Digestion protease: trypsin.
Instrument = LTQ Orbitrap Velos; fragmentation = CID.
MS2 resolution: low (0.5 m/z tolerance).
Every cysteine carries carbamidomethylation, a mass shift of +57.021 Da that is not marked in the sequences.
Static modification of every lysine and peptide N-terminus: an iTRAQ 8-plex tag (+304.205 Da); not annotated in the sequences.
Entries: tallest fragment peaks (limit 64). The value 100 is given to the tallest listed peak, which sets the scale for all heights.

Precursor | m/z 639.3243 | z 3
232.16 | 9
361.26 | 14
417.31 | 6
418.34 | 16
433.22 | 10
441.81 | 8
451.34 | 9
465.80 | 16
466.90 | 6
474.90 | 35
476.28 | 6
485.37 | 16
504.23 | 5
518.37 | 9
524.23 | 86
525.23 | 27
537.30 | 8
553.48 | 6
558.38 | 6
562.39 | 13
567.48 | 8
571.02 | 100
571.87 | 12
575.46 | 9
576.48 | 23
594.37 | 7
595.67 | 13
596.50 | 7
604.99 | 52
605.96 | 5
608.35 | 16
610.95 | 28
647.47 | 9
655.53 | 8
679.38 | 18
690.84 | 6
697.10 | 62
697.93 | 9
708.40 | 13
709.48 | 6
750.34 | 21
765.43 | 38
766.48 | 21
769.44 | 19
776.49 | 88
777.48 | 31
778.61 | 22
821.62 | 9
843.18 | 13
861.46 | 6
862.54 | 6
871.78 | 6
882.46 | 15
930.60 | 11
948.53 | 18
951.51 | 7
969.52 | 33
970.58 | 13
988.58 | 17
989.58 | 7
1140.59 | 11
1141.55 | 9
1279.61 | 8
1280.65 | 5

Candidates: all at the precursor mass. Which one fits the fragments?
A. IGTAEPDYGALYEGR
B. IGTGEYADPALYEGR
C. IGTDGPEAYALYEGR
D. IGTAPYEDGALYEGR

The answer is A.

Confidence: secure, 99%
Marked peaks: y2 at 232.16, y3 at 361.26, b1 at 418.34, y4 at 524.23, y4 iso1 at 525.23, b3-H2O at 558.38, b8-H2O^2 at 567.48, y10^2 at 571.02, b3 or b8^2 at 576.48, b9^2 at 604.99, b4 at 647.47, b11^2 at 697.10, y6 at 708.40, y6 iso1 at 709.48, y14^2 at 750.34, y7 at 765.43, y7 iso1 at 766.48, b12-H2O^2 at 769.44, b5 at 776.49, b5 iso1 at 777.48, b13^2 at 843.18, b7 at 988.58, b7 iso1 at 989.58, y10 at 1140.59, y10 iso1 at 1141.55, b10 at 1279.61, b10 iso1 at 1280.65